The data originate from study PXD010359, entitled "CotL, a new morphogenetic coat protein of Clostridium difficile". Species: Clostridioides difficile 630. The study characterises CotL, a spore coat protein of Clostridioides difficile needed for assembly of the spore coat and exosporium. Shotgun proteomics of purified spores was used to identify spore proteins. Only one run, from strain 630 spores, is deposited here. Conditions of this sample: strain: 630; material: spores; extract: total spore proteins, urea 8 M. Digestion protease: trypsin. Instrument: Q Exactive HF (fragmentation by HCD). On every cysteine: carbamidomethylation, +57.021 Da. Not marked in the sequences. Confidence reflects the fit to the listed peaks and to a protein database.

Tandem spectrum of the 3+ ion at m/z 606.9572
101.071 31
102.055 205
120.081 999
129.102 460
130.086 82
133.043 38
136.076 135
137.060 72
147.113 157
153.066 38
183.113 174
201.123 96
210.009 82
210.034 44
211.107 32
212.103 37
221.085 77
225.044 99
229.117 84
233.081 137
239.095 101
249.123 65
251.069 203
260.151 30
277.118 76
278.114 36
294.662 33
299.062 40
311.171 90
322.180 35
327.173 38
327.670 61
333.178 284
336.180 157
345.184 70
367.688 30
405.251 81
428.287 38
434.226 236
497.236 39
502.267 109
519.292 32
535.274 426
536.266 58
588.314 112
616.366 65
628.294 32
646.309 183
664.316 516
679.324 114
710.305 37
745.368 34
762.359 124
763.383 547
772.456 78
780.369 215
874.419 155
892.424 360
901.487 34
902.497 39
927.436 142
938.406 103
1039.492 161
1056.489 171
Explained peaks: y1 +K 147.113 | y3 +GE 333.178 | y4 +T 434.226 | y5 +T 535.274 | y6 +E 664.316 | y7 +V 763.383 | y8 +E 892.424 | y9 +F 1039.492 | b3 +KLY 405.251 | b4 +N 519.292 | b4++ 260.151 | b5 +C 679.324 | b6 +T 780.369 | b7 +F 927.436 | b8 +E 1056.489 | y1-H2O 129.102 | y1-NH3 130.086 | y6-H2O 646.309 | y7-H2O 745.368 | y8-H2O 874.419 | b4-NH3 502.267 | b6-H2O 762.359 | internal EV-CO 201.123 | internal EV-H2O 211.107 | internal EV 229.117 | internal TF 249.123 | internal FE 277.118 | internal YN 278.114 | imm E 102.055 | imm F 120.081 | imm C(cam) 133.043 | imm Y 136.076
Peptide call: KLYNCTFEVETTGEK
Estimated probability: 99%
Mods: only the fixed ones; Explained intensity: 74%; Backbone bonds with an ion: 11 of 14; Source protein: Vitamin B12-dependent ribonucleotide reductase (CD630_12610, Q18BC3); Precursor neutral mass: 1817.850 Da